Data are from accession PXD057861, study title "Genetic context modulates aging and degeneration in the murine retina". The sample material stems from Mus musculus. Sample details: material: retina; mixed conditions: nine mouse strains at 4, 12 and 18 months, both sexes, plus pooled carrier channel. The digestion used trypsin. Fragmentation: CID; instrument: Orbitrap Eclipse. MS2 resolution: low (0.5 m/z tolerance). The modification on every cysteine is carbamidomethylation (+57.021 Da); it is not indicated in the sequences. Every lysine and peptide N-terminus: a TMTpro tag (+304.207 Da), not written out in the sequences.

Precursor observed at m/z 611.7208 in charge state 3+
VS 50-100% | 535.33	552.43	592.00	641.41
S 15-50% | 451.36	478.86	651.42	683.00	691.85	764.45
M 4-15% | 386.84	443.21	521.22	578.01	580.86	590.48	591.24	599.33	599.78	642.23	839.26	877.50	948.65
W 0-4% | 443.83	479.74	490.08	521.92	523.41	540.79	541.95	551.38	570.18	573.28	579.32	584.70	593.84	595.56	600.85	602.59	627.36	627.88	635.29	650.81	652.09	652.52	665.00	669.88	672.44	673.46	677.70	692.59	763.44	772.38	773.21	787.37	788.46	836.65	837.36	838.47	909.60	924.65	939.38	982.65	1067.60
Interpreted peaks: 451.36: y1; 552.43: y2; 651.42: y3; 764.45: y4; 877.50: y5; 948.65: y6; 599.78: y8²⁺; 772.38: b5; 478.86: b7²⁺; 535.33: b8²⁺; 592.00: b9²⁺; 641.41: b10²⁺; 691.85: b11²⁺; 683.00: b11-H2O²⁺; 443.21: b6²⁺ or y10³⁺; 773.21: b5+i
Candidate: TTAGHLALLVTK
Conf.: 99%
Other possibilities: none in contention
PTMs: only the fixed ones
Calculated mass: 1832.1381 Da
Cleavages seen: 8 of 11
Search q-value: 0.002
Source protein: Solute carrier family 12 member 5 (Slc12a5, Q91V14)
Residues: 821-832
Protein's organism: Mus musculus
Neutral mass: 1832.141 Da
Cleavage: one end was not made by the enzyme